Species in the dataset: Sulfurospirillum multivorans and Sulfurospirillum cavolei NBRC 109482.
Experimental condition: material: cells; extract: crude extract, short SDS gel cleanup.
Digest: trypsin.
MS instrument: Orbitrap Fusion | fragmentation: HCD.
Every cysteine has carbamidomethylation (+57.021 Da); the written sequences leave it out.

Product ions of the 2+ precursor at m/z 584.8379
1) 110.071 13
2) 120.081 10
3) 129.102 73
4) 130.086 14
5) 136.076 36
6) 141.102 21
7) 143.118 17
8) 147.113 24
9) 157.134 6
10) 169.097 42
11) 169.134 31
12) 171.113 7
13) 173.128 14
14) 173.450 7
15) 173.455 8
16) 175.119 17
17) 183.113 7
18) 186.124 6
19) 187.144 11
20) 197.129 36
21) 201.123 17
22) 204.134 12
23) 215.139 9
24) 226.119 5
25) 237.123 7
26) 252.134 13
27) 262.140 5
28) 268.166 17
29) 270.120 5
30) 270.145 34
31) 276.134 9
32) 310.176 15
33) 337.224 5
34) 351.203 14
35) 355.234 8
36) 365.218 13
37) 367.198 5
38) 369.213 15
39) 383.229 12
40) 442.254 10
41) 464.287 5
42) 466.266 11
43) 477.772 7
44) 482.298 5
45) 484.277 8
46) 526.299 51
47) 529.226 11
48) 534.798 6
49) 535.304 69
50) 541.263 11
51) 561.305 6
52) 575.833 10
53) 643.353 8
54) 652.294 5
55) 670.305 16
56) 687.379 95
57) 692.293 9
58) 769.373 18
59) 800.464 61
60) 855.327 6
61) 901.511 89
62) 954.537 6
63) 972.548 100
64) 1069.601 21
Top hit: VPATITPQSVR
Est. probability: 99%
Other possibilities: none
Monoisotopic mass: 1167.6612 Da; Error: +0.1 ppm; Intensity explained: 64%; Cleavages seen: 6 of 10; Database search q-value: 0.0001; Protein match: Phosphate acetyltransferase (pta, A0AA86DY27); Location: 329-339; Precursor neutral mass: 1167.661 Da; Residues the ladder does not order: T6-V10
Ion assignments:
PA-CO internal 141.102
PA internal 169.097
a2 169.134
y1 175.119
TI-CO internal 187.144
b2 197.129
TI internal 215.139
PQ internal 226.119
PAT-H2O internal 252.134
b3 268.166
PAT internal 270.145
b4-H2O 351.203
b4 369.213
PATI internal 383.229
y8-H2O++ 442.254
b5-H2O 464.287
y9-H2O++ 477.772
b5 482.298
PATIT internal 484.277
y10-H2O++ 526.299
y10++ 535.304
p-H2O++ 575.833
y6 687.379
y7 800.464
y8 901.511
y9-H2O 954.537
y9 972.548
y10 1069.601